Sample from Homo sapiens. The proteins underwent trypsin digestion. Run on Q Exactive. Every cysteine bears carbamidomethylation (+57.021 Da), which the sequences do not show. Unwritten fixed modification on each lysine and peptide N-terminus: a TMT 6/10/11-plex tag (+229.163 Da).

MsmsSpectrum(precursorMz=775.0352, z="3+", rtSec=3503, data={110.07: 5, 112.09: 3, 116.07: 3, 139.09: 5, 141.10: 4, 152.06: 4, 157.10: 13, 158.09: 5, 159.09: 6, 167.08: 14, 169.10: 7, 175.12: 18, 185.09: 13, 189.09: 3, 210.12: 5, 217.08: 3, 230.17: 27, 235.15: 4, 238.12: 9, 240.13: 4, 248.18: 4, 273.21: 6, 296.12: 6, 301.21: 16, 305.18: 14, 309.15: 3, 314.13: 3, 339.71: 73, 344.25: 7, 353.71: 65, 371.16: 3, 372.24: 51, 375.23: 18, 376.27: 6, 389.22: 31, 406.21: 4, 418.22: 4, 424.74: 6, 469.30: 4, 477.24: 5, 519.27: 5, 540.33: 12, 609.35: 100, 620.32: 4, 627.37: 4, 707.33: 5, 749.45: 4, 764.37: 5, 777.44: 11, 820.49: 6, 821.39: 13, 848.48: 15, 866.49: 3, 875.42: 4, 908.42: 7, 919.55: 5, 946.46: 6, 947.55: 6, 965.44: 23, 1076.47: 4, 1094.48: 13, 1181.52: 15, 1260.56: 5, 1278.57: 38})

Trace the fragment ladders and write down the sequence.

The precursor appears at m/z 775.0352 with charge 3+; its neutral mass is 2322.084 Da.

Here is the y series, read from the C-terminus and starting from water plus a proton (19.018):
y1 175.12: +156.10 = R
y3 418.22: +243.10 = a gap that may be D + Q, or E + N, or G + W (this step gives no order)
y4 519.27: +101.05 = T
y5 620.32: +101.05 = T
y7 764.37: +144.05 = a gap that may be G + S (this step gives no order)
y8 821.39: +57.02 = G
y9 908.42: +87.03 = S
y10 965.44: +57.02 = G
y11 1094.48: +129.04 = E
y12 1181.52: +87.04 = S
y13 1278.57: +97.05 = P
How far from the last y ion to MH+? 1044.52 = an open gap

b ladder, starting at 1.007 for a proton, read from the N-terminus:
b1 301.21: +300.20 = A with the terminal +229.16
b2 372.24: +71.03 = A
b3 469.30: +97.06 = P
b4 540.33: +71.03 = A
b5 707.33: +167.00 = S(+79.97)
b7 875.42: +168.09 = a gap that may be A + P (this step gives no order)
b8 946.46: +71.04 = A

b 946.46 plus y 1278.57 differs from the neutral mass plus two protons by 99.07 = V

Putting the steps together: AAPAS[Phospho][gap 168.09]AVPSEGSG[gap 144.05]TT[gap 243.10]R. This is not a full sequence.

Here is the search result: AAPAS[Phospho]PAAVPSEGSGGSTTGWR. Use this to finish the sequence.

168.09: PA, 168.090 by calculation
144.05: GS, 144.053 by calculation
243.10: GW, 243.101 by calculation
The whole peptide comes to 2322.084 Da, against 2322.084 measured.

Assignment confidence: 99%
Fragment assignments:
m/z 609.35: b5-H3PO4
m/z 372.24: b2
m/z 1278.57: y13
m/z 230.17: cleaved tag
m/z 965.44: y10
m/z 175.12: y1
m/z 301.21: b1
m/z 848.48: b8-H3PO4
m/z 1181.52: y12
m/z 167.08: int(PS-H2O)
m/z 185.09: int(PS)
m/z 1094.48: y11
m/z 821.39: y8
m/z 157.10: int(PS-CO)
m/z 540.33: b4
m/z 777.44: b7-H3PO4
m/z 169.10: int(AP)
m/z 344.25: a2
m/z 908.42: y9
m/z 296.12: int(PSE-H2O)
m/z 946.46: b8
m/z 947.55: b9-H3PO4
m/z 159.09: immonium W
m/z 273.21: a1
m/z 707.33: b5
m/z 158.09: y1-NH3
m/z 1260.56: y13-H2O
m/z 519.27: y4
m/z 764.37: y7
m/z 240.13: int(APA)
m/z 1076.47: y11-H2O
m/z 141.10: int(AP-CO)
m/z 418.22: y3
m/z 875.42: b7
m/z 469.30: b3
m/z 620.32: y5
m/z 112.09: immonium R-NH3
m/z 189.09: int(ST)
m/z 314.13: int(PSE)
m/z 217.08: int(SE)
m/z 371.16: int(PSEG)